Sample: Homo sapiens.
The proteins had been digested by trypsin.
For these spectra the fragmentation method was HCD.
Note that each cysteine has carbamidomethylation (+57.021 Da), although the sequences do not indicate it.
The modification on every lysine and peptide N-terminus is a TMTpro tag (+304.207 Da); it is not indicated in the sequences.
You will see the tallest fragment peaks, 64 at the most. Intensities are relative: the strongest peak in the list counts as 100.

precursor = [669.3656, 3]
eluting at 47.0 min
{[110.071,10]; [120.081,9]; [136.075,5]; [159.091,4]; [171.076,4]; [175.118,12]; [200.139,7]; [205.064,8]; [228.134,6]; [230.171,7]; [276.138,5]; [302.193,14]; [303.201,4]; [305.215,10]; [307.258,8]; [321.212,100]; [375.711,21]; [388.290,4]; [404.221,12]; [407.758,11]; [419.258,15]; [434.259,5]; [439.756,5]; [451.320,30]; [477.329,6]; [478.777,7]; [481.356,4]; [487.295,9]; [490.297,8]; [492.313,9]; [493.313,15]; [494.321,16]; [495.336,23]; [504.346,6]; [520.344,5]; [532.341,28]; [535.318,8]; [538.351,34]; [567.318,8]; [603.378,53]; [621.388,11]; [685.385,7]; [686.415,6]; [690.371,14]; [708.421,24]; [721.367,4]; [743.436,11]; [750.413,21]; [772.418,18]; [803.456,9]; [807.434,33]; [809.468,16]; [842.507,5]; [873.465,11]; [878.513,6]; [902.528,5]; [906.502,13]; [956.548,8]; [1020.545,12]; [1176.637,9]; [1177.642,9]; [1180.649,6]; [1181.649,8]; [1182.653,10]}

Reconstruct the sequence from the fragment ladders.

A precursor at m/z 669.3656 with charge 3+ means a neutral mass of 2005.075 Da.

y series, read from the C-terminus, starting from water plus a proton (19.018):
y1 451.320: +432.302 = K(+304.21)
y2 538.351: +87.031 = S
y3 685.385: +147.034 = M(+15.99)
y4 772.418: +87.033 = S
y5 873.465: +101.047 = T
MH+ exceeds the last y ion by 1132.62, corresponding to an unread stretch

b ladder from the N-terminus, baseline proton = 1.007:
b1 419.258: +418.251 = N with the terminal +304.21
b2 532.341: +113.083 = L/I
b3 603.378: +71.037 = A
b4 750.413: +147.035 = M(+15.99)
b5 807.434: +57.021 = G
b6 906.502: +99.068 = V
b7 1020.545: +114.043 = N

The complement of y 873.465 lies 113.08 from b 1020.545: L/I

The matched peptide reads NLAM(ox)GVNLTSM(ox)SK and has a calculated mass of 2005.083 Da. The ladders do not distinguish L from I.

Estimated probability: 99%
Marked peaks:
305.22 intact tag
419.26 b1
451.32 y1
504.35 a2
520.34 y2-H2O
532.34 b2
538.35 y2
603.38 b3
621.39 y3-CH4SO
685.39 y3
686.42 b4-CH4SO
708.42 y4-CH4SO
743.44 b5-CH4SO
750.41 b4
772.42 y4
807.43 b5
809.47 y5-CH4SO
842.51 b6-CH4SO
873.47 y5
878.51 a6
906.50 b6
956.55 b7-CH4SO
1020.55 b7
1181.65 y8-H2O
1182.65 y8-H2O M+1